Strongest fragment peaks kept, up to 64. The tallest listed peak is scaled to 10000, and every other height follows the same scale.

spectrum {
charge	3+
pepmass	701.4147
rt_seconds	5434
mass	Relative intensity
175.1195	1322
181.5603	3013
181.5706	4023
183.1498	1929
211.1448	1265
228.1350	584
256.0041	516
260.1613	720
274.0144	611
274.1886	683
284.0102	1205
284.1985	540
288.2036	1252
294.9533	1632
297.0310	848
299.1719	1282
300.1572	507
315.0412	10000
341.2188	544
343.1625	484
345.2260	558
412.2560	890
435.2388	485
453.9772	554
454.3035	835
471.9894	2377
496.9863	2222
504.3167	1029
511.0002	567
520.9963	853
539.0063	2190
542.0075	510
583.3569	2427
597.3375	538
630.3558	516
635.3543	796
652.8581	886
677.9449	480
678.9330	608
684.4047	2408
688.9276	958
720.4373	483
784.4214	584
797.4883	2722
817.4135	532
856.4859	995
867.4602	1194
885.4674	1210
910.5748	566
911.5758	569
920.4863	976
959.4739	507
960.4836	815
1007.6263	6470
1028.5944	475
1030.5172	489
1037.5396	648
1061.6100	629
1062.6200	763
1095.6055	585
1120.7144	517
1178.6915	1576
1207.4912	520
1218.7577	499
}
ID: K(ac)GAISLGDTPLPIITPTLPR (prob. 98%)
Share of listed intensity explained: 31% | Protein: F-box protein YLR352W (YLR352W, Q06479) | Species: Saccharomyces cerevisiae | Precursor neutral mass: 2101.222 Da | Residues the ladder does not order: K1-G2, S5-D8, P16-P19
Identified fragments: y1 = 175.12 | b2 = 228.14 | b3 = 299.17 | int TPT = 300.16 | b4 = 412.26 | y9^2+ = 504.32 | y5 = 583.36 | y6 = 684.40 | b8 = 784.42 | y7 = 797.49 | b9-H2O = 867.46 | b9 = 885.47 | y8 = 910.57 | y8 isotope = 911.58 | y9 = 1007.63 | b11 = 1095.61 | y10 = 1120.71

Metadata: Source species: Saccharomyces cerevisiae. Recorded for this sample: material: cells; medium: medium lacking leucine and uracil. The proteins had been digested by trypsin. Spectra from Orbitrap Eclipse, fragmentation method HCD.